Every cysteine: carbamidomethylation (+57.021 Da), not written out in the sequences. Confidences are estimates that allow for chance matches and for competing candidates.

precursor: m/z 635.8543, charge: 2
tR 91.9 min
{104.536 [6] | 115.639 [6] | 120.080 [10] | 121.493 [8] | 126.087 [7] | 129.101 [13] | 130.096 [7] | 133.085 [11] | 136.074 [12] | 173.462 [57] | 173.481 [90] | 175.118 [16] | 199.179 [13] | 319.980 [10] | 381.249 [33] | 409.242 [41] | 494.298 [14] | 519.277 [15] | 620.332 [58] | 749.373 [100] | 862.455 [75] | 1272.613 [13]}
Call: (pyro)-QLALLETSSAVR (confidence 0.90)
PTMs: cyclisation to pyroglutamate on the N-terminus | Calculated mass: 1269.6929 Da | Precursor mass error: +0.9 ppm | Bonds covered: 4 of 11 | Order taken from the database: Q1-L4, T7-V11
Marked peaks: y1 = 175.118, a4 = 381.249, b4 = 409.242, y6 = 620.332, y7 = 749.373, y8 = 862.455

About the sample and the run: This sample is of Labeo rohita origin. The sample: material: intestine tissue; treatment: vehicle (PBS injection); time: 48 hours post infection. The digesting enzyme was trypsin. MS/MS on Orbitrap Fusion, fragmentation by HCD.